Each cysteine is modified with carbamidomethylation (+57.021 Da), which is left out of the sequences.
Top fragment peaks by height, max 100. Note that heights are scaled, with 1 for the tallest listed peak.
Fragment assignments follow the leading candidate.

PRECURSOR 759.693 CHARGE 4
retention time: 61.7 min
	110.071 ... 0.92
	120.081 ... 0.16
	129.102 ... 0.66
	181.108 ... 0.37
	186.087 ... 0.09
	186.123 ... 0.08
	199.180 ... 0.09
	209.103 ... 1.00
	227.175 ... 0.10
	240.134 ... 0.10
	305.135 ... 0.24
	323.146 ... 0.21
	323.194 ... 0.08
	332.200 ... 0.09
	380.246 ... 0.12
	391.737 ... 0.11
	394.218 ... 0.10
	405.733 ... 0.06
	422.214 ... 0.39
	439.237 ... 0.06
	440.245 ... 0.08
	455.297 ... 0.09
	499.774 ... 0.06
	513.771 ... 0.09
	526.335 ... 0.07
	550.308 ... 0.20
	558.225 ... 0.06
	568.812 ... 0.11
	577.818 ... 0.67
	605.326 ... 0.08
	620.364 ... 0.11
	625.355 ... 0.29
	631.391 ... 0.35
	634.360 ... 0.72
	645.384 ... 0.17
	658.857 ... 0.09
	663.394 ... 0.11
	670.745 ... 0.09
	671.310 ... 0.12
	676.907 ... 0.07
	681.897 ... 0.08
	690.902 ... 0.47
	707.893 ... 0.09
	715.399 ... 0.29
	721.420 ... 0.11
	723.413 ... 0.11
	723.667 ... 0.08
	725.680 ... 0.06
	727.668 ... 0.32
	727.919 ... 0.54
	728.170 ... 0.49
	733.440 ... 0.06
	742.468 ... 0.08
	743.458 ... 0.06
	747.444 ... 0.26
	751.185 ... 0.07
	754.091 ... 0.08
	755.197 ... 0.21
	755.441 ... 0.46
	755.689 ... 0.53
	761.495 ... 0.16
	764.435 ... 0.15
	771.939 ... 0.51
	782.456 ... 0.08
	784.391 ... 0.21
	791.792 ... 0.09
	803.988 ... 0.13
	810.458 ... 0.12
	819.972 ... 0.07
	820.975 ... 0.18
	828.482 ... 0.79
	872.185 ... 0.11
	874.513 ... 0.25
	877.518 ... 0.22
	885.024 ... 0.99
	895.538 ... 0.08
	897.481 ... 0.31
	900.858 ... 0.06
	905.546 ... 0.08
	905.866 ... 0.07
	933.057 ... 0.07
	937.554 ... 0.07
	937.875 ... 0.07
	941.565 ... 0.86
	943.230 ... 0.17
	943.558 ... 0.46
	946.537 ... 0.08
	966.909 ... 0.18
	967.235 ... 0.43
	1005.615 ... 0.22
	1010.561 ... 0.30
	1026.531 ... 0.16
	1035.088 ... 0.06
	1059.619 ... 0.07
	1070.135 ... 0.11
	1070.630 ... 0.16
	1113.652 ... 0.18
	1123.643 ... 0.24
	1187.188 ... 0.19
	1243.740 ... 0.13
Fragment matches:
380.246 → y6++
874.513 → y7+ +D
658.857 → y11++
715.399 → y12++ +L
771.939 → y13++ +L
828.482 → y14++ +L
885.024 → y15++ +L
941.565 → y16++ +L
1005.615 → y17++ +K
670.745 → y17+++
1070.135 → y18++ +E
1113.652 → y19++ +S
1187.188 → y20++ +F
791.792 → y20+++
872.185 → y22+++ +KI
943.230 → y24+++ +NV
966.909 → y25+++ +A
209.103 → b2+ +HA
323.146 → b3+ +N
422.214 → b4+ +V
550.308 → b5+ +K
663.394 → b6+ +I
332.200 → b6++
810.458 → b7+ +F
405.733 → b7++
1026.531 → b9+ +SE
513.771 → b9++
577.818 → b10++ +K
634.360 → b11++ +L
690.902 → b12++ +L
747.444 → b13++ +L
803.988 → b14++ +L
721.420 → b19+++
129.102 → y1-H2O+
819.972 → y14-NH3++
933.057 → y16-NH3++
305.135 → b3-H2O+
645.384 → b6-H2O+
323.194 → b6-H2O++
440.245 → b8-H2O++
568.812 → b10-H2O++
625.355 → b11-H2O++
681.897 → b12-H2O++
181.108 → a2+
394.218 → a4+
755.441 → precursor-NH3++++
186.087 → internal-AN
199.180 → internal-LL-CO
227.175 → internal-LL
455.297 → internal-NVKI
110.071 → imm H
120.081 → imm F
755.689 → precursor-NH3++++ iso1
943.558 → y24+++ iso1
967.235 → y25+++ iso1
1070.630 → y18++ iso1
Possible sequences:
1) HANVKIFSEKLLLLLNRGDDPVRIFK (0.99)
Modifications: none
Chemical formula: C140H231N39O36
Cleavages seen: 17 of 25
Taxon: Homo sapiens
Order not fixed by the main ion series: N16-D19, P21-K26

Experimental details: Source species: Homo sapiens. Enzyme: trypsin. The spectra were recorded with HCD fragmentation.